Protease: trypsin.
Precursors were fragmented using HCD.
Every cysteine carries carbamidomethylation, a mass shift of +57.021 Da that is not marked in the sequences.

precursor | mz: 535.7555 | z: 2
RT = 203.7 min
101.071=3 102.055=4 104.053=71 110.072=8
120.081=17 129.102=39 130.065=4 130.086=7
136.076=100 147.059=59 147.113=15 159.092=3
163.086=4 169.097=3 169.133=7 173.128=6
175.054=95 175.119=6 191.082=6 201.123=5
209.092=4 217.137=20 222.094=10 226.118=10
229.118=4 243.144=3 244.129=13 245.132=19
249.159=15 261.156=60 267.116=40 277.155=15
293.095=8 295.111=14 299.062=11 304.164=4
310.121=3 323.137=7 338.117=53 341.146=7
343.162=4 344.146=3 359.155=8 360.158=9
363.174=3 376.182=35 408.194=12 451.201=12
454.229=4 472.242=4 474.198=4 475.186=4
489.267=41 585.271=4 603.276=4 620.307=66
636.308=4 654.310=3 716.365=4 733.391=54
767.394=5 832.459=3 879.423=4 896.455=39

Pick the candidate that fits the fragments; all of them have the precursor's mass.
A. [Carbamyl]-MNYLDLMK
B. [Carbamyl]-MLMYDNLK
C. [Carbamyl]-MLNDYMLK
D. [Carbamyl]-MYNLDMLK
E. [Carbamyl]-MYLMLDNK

E, i.e. [Carbamyl]-MYLMLDNK.

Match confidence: 99%
Annotated peaks: imm(M) (104.053), y1-H2O (129.102), y1-NH3 (130.086), imm(Y) (136.076), a1 (147.059), y1 (147.113), b1 (175.054), internal LD-CO (201.123), internal LM-CO (217.137), internal LD (229.118), y2-H2O (243.144), y2-NH3 (244.129), internal LM (245.132), internal YL-CO (249.159), y2 (261.156), internal YL (277.155), a2 (310.121), b2 (338.117), internal LDN (343.162), y3-NH3 (359.155), internal MLD (360.158), y3 (376.182), internal YLM (408.194), b3 (451.201), y4-NH3 (472.242), internal MLDN (474.198), y4 (489.267), y5-NH3 (603.276), y5 (620.307), y6-NH3 (716.365), y6 (733.391), y7-NH3 (879.423), y7 (896.455)